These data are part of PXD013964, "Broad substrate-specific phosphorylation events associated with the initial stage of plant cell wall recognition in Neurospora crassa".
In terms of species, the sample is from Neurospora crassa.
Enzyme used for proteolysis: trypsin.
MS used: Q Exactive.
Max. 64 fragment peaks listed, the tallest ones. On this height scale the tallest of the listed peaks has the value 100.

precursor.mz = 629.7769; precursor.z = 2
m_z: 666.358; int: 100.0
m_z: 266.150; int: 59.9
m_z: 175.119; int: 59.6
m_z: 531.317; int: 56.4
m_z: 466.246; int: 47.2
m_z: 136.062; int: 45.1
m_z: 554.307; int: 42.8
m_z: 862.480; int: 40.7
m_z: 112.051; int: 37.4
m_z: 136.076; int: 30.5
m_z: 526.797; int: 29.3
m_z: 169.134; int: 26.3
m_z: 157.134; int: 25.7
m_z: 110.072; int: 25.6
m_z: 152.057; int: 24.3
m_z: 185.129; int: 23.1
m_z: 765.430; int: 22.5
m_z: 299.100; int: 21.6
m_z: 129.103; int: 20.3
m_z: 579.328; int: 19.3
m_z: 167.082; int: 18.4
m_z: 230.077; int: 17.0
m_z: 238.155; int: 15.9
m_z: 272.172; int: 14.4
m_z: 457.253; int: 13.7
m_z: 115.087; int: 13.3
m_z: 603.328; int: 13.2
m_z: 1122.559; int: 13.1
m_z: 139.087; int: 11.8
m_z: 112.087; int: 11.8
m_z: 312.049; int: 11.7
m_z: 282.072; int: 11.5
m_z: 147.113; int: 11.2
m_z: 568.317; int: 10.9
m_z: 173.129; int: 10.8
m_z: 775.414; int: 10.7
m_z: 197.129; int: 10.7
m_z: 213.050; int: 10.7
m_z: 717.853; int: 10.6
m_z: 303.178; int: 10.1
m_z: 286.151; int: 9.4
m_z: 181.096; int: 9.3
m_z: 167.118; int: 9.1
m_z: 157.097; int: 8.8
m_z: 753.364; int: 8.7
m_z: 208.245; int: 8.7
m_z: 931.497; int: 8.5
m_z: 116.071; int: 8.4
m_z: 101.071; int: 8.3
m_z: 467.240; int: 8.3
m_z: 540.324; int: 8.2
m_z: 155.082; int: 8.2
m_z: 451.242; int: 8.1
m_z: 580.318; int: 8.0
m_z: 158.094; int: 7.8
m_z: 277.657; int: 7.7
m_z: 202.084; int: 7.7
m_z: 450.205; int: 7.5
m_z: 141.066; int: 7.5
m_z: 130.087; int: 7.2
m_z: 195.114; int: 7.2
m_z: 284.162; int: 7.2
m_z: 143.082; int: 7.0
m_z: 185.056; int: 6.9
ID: DNS[Phospho]PVSIYQR
Certainty: 0.99
Modified residues: phosphorylation on S3
Formula: C50H80N15O21P
Matched intensity: 42%
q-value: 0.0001
Protein: DNA replication regulator Sld3 C-terminal domain-containing protein (NCU03072, Q7SDT8)
Location: 1071-1080
Organism: Neurospora crassa
Explained peaks: 101.07 = imm Q, 112.09 = imm R-NH3, 136.08 = imm Y, 158.09 = y1-NH3, 175.12 = y1, 202.08 = a2, 213.05 = b2-NH3, 230.08 = b2, 266.15 = int. PVS-H2O, 284.16 = int. PVS, 286.15 = y2-NH3, 299.10 = b3-H3PO4, 303.18 = y2, 466.25 = y3, 579.33 = y4, 666.36 = y5, 765.43 = y6, 862.48 = y7, 931.50 = y8-H3PO4